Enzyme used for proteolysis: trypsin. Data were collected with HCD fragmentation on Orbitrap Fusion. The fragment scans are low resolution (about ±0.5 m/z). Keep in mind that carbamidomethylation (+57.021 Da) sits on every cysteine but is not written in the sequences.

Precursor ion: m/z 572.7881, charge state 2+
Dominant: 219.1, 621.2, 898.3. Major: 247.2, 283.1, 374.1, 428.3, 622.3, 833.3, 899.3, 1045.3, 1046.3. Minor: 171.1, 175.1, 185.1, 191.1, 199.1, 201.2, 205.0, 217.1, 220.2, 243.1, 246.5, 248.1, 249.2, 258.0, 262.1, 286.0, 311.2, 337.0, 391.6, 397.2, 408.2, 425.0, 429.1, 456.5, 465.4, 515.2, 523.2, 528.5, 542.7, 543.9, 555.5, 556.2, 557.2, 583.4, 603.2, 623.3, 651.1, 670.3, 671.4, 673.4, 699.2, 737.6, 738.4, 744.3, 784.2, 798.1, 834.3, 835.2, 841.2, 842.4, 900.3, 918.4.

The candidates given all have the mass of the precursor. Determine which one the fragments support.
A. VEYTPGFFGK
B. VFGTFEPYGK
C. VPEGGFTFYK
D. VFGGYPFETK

D

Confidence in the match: 99%
Peak assignments: 219.1 [a2], 247.2 [b2], 286.0 [b3-H2O], 311.2 [y5(2+)], 523.2 [y9(2+)], 621.2 [y5], 622.3 [y5 isotope], 784.2 [y6], 841.2 [y7], 898.3 [y8], 899.3 [y8 isotope], 1045.3 [y9]